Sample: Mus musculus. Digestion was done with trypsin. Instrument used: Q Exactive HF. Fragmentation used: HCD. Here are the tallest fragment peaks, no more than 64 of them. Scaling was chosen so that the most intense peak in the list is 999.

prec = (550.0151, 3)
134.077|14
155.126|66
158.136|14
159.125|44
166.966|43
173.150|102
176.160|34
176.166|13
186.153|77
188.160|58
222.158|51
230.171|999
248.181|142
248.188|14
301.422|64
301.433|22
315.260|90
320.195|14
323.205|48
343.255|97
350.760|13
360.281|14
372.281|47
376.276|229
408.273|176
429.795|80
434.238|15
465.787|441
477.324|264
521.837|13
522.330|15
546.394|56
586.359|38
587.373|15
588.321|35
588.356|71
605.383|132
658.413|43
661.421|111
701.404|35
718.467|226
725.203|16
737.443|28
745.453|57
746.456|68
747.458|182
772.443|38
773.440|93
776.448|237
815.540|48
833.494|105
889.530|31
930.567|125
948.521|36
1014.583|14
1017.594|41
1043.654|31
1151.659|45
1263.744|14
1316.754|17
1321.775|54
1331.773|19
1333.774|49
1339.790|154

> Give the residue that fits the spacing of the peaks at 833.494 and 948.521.
Observed difference: 115.027. Matching residue: aspartate (D). Residue mass: 115.027.

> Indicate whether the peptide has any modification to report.
Modified: yes (a TMT 6/10/11-plex tag on the N-terminus, a TMT 6/10/11-plex tag on K2 and a TMT 6/10/11-plex tag on K8).

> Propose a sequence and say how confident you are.
(tmt)-LK(tmt)DDIQTK(tmt)
Posterior probability: 99%

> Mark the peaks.
cleaved tag: 230.171
b4(2+): 465.787
y2: 477.324
y1: 376.276
y4: 718.467
b3(2+): 408.273
y3: 605.383
b4: 930.567
y5: 833.494
b1: 343.255
a1: 315.260
y3-17: 588.356
b3: 815.540
b6(2+): 586.359
y6: 948.521
int K(tmt)DDI: 701.404
int K(tmt)DD: 588.321
b5: 1043.654
y3-18: 587.373
b5(2+): 522.330
b2(2+): 350.760

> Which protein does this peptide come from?
Citron Rho-interacting kinase (Cit, P49025), residues 716 to 723.